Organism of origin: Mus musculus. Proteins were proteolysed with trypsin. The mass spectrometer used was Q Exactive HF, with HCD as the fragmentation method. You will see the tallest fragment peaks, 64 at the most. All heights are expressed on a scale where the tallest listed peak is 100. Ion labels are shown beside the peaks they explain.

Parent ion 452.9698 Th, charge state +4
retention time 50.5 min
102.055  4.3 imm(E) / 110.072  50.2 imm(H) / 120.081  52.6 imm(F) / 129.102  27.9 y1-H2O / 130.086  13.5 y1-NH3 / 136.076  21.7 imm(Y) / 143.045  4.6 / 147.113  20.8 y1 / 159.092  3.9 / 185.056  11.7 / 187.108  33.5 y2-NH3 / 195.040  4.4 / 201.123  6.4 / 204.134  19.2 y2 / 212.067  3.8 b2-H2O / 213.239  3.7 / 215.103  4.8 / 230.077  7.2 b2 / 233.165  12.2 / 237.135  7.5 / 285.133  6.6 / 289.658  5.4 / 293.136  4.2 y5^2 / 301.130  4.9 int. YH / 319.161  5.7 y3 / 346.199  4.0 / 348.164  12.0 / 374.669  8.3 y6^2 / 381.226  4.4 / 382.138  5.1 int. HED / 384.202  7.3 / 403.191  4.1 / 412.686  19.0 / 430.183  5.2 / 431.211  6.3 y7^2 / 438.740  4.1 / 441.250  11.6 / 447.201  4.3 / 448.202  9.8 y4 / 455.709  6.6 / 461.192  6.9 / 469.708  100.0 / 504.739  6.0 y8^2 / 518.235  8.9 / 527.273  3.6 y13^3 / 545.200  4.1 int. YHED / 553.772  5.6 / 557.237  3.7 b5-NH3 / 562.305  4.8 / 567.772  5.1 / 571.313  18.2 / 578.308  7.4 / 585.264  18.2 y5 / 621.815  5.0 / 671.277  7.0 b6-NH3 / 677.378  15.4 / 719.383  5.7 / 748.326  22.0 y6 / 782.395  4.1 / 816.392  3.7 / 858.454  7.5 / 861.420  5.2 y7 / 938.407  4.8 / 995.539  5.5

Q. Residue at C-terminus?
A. Lysine, K.

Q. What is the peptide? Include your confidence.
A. DNSTRNIFIYHEDGK - confident

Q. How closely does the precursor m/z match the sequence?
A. The m/z calculates to 452.9695, so the error is +0.6 ppm.

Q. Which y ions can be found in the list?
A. y1, y2, y3, y4, y5, y6, y7, y8 and y13.